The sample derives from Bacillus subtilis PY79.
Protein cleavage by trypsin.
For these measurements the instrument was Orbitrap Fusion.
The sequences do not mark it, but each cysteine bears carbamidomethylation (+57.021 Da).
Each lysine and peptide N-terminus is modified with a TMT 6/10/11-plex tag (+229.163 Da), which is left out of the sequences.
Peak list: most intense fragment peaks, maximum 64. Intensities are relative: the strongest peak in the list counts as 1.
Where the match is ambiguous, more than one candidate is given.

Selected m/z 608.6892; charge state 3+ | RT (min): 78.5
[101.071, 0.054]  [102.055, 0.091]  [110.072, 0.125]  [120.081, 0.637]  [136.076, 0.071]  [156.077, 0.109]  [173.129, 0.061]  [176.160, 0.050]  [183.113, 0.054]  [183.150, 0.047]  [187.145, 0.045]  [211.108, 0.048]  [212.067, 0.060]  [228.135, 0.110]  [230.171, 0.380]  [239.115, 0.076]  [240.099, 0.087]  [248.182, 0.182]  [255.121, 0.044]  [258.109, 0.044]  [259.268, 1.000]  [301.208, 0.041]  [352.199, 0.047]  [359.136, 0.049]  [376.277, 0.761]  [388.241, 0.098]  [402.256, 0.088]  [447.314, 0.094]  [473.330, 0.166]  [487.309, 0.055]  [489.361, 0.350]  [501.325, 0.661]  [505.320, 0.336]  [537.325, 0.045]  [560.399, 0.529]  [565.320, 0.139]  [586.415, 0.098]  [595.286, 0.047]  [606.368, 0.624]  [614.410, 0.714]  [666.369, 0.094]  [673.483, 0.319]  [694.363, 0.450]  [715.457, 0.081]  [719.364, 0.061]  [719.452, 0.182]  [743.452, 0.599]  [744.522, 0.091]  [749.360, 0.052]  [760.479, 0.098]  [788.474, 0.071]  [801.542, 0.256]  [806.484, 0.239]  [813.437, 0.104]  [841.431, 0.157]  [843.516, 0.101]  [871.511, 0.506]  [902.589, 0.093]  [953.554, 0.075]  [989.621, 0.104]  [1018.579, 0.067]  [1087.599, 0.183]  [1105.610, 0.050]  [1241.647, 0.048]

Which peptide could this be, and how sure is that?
{"TGLIEQFSLTEK": "high"}

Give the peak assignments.
immonium Q (101.071), immonium E (102.055), immonium F (120.081), cleaved tag (230.171), internal EQ-H2O (240.099), internal EQ (258.109), y1 (376.277), b2 (388.241), a3 (473.330), y2-H2O (487.309), b3 (501.325), y2 (505.320), a4 (586.415), y3 (606.368), b4 (614.410), a5 (715.457), y4 (719.452), b5 (743.452), y5-H2O (788.474), y5 (806.484), a6 (843.516), b6 (871.511), y6 (953.554), b7 (1018.579), b8-H2O (1087.599), b8 (1105.610)

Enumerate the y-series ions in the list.
y1, y2, y3, y4, y5 and y6.